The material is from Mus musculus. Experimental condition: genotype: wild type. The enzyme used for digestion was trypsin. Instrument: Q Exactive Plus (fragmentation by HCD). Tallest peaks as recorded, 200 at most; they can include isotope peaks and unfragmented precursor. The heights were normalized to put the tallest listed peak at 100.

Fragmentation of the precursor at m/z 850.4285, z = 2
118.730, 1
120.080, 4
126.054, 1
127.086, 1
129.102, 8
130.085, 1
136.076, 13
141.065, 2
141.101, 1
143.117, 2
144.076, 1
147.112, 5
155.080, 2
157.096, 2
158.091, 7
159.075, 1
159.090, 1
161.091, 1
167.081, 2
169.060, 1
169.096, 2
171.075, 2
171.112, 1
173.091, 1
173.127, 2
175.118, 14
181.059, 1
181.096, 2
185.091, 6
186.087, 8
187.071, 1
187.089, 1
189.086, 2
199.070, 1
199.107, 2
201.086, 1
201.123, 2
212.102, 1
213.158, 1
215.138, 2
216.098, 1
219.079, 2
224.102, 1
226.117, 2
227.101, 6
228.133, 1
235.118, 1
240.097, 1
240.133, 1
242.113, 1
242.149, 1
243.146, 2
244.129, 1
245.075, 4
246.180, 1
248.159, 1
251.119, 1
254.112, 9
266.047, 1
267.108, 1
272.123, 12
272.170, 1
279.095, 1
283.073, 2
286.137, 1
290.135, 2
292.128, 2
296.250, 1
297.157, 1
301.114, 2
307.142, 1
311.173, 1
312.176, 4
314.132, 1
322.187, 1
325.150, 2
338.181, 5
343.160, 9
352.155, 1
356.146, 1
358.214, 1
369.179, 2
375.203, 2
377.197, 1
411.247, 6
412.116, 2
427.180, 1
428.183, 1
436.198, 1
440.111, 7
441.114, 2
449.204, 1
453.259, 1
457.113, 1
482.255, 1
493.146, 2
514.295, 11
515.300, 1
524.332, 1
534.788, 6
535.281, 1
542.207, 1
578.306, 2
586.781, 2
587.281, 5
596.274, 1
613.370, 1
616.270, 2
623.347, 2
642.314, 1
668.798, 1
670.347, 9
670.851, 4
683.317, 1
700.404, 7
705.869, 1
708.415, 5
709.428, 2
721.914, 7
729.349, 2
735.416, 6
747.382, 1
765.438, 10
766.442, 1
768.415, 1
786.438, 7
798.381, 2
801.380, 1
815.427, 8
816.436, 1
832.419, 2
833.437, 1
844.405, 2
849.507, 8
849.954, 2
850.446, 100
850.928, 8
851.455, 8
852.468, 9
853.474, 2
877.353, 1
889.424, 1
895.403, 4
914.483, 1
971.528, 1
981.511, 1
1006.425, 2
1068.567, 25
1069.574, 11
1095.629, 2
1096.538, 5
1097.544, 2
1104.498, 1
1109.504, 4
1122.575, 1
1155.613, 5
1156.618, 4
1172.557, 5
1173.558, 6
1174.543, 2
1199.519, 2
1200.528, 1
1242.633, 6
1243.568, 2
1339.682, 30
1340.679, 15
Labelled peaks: [(175.118, "y1 +R"), (514.295, "y4 +PLQ[Deamidated]"), (613.370, "y5 +V"), (700.404, "y6 +S"), (815.427, "y7 +D"), (914.483, "y8 +V"), (971.528, "y9 +G"), (1068.567, "y10 +P"), (534.788, "y10++"), (1155.613, "y11 +S"), (578.306, "y11++"), (1242.633, "y12 +S"), (1339.682, "y13 +P"), (670.347, "y13++"), (705.869, "y14++ +A"), (189.086, "b2 +TS"), (290.135, "b3 +T"), (729.349, "b8"), (158.091, "y1-NH3"), (747.382, "y15-H2O++"), (171.075, "b2-H2O"), (272.123, "b3-H2O"), (343.160, "b4-H2O"), (161.091, "a2"), (224.102, "internal SPG-H2O"), (242.113, "internal SPG"), (369.179, "internal PSSP"), (515.300, "y4 iso1"), (670.851, "y13++ iso1"), (816.436, "y7 iso1"), (1069.574, "y10 iso1"), (1156.618, "y11 iso1"), (1340.679, "y13 iso1")]
Suggested sequence: TSTAPSSPGVDSVPLQ[Deamidated]R
How sure: 0.95
Formula: C71H118N20O28 | Theoretical neutral mass: 1698.8424 Da | Intensity explained: 32% | Backbone bonds with an ion: 13 of 16 | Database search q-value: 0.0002 | Protein: Catenin delta-2 (Ctnnd2, O35927) | Residues: 452-468 | Species: Mus musculus | Measured neutral mass: 1698.842 Da | Order not shown by the fragments: T1-S2, P14-Q16